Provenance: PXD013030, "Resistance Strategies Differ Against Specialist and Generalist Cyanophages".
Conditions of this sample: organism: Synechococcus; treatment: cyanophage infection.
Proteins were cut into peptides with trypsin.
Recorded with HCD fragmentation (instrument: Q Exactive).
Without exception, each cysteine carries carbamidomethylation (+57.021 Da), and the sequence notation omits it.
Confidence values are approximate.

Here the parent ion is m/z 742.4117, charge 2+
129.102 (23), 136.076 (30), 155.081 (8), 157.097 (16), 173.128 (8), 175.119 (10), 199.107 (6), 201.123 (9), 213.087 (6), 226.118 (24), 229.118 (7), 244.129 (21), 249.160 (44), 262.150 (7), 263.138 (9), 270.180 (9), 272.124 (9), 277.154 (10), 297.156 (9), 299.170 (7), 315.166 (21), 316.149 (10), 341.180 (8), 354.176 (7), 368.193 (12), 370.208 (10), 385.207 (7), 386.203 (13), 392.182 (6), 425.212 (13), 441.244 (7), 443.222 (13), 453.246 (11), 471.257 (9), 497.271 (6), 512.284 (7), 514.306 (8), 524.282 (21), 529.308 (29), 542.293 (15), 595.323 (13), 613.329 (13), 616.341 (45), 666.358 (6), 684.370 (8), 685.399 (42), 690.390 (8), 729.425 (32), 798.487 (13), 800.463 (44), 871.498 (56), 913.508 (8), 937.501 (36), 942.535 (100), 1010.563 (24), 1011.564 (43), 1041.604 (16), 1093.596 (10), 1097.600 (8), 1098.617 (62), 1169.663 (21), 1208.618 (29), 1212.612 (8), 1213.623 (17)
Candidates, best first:
  ATAAAGVAAALSPLSGR: secure, 99%
Modifications: none
Elemental formula: C63H110N20O21
Matched intensity: 63%
Neutral mass: 1482.809 Da
Stretches of unproven order: A1-A3, P13-G16
Fragment annotation: internal-GV-28 at 129.102 | b2-18 at 155.081 | internal-GV at 157.097 | internal-LS-28 at 173.128 | y1 at 175.119 | internal-LS at 201.123 | b3-18 at 226.118 | b3 at 244.129 | b4-18 at 297.156 | internal-AAGV at 299.170 | b4 at 315.166 | b5-18 at 368.193 | internal-SPLS at 385.207 | b5 at 386.203 | b6-18 at 425.212 | b6 at 443.222 | y5-17 at 512.284 | b7-18 at 524.282 | y5 at 529.308 | b7 at 542.293 | b8-18 at 595.323 | b8 at 613.329 | y6 at 616.341 | b9-18 at 666.358 | b9 at 684.370 | y7 at 729.425 | y8 at 800.463 | y9 at 871.498 | b12-18 at 937.501 | y10 at 942.535 | y11 at 1041.604 | y12 at 1098.617 | y13 at 1169.663